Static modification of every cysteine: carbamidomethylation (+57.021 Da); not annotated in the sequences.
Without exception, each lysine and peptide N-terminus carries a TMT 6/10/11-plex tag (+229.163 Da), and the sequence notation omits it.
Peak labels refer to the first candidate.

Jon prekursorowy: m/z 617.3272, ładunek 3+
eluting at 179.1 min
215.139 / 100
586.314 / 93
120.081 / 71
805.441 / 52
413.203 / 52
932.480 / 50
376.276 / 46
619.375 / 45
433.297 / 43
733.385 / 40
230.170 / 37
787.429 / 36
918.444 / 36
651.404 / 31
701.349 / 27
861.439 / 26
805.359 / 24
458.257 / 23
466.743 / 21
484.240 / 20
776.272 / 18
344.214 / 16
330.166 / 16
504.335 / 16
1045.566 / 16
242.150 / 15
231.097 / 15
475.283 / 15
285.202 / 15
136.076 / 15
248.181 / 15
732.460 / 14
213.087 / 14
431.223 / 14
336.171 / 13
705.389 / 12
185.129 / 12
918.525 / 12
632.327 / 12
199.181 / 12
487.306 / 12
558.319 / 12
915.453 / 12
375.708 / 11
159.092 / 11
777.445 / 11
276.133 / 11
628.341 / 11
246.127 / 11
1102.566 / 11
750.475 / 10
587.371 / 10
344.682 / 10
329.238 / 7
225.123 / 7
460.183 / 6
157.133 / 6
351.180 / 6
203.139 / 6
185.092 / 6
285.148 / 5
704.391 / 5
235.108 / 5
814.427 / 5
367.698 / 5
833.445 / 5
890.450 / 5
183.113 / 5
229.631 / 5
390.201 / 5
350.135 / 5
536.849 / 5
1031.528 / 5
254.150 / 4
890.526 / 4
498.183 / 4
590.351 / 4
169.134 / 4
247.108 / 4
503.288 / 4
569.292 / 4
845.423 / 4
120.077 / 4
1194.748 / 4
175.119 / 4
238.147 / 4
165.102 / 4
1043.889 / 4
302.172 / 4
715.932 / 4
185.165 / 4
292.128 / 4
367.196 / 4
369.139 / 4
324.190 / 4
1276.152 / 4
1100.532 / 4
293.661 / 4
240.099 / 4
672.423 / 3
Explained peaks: 215.139 (y2 +PV); 330.166 (y3 +D); 344.214 (b1 +N); 458.257 (b2 +N); 586.314 (b3 +Q); 733.385 (b4 +F); 861.439 (b5 +Q); 932.480 (b6 +A); 1045.566 (b7 +L); 569.292 (b3-NH3); 915.453 (b6-NH3); 558.319 (a3); 705.389 (a4); 833.445 (a5); 350.135 (YAD internal); 120.081 (imm. F); 136.076 (imm. Y); 230.170 (tag ion)
Peptide matches:
1. NNQFQALLQYADPV (prob. 0.99)
PTMs: only the fixed ones | Chemical formula: C81[13C]4H129N20[15N]O25 | Calculated mass: 1848.9573 Da | Precursor error: +1.3 ppm | Matched intensity: 36% | Cleavages seen: 9 of 13 | Peptide ends: one end was not made by the enzyme | Order taken from the database: L8-A11, P13-V14

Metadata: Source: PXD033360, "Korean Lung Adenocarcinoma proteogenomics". Taxon: Homo sapiens. Sample conditions: material: lung tissue; clinical group: never-smoker lung adenocarcinoma without EGFR or ALK alteration; extract: tryptic peptides, high-pH reversed-phase fraction, global proteome; fraction: 20. The digest was prepared with trypsin. Fragment spectra were generated by HCD and measured on Q Exactive.